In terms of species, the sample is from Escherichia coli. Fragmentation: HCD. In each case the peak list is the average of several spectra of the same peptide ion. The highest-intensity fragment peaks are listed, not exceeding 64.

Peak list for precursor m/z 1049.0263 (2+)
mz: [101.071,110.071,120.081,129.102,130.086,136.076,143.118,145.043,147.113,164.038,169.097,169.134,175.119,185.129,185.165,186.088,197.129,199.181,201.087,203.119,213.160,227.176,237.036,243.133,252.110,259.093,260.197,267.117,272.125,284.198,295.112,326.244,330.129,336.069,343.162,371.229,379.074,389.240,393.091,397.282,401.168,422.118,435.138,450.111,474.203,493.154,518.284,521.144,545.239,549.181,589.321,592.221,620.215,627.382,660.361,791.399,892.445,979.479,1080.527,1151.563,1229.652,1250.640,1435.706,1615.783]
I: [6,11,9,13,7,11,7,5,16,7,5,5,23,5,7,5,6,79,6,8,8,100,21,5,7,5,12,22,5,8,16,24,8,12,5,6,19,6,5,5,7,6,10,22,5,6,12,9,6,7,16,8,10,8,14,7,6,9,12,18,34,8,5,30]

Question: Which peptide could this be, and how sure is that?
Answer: {"IIVAC[+162.0528]GGAVATSTMAAEEIK": "confident, 99%"}

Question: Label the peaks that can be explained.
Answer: 147.113 is y1, 260.197 is y2, 389.240 is y3, 518.284 is y4, 589.321 is y5, 660.361 is y6, 791.399 is y7, 892.445 is y8, 979.479 is y9, 1080.527 is y10, 1151.563 is y11, 1250.640 is y12, 1435.706 is y15, 227.176 is b2, 326.244 is b3, 397.282 is b4, 129.102 is y1-H2O, 130.086 is y1-NH3, 371.229 is y3-H2O, 199.181 is a2, 185.165 is internal IV-CO, 186.088 is internal GGA, 201.087 is internal AE, 213.160 is internal IV, 243.133 is internal EI, 259.093 is internal EE, 272.125 is internal AAE, 284.198 is internal IVA, 330.129 is internal AEE, 401.168 is internal AAEE

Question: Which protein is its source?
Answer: PTS system galactitol-specific EIIB component (gatB, P37188), residues 5 to 24.

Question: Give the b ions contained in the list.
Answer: b2, b3 and b4.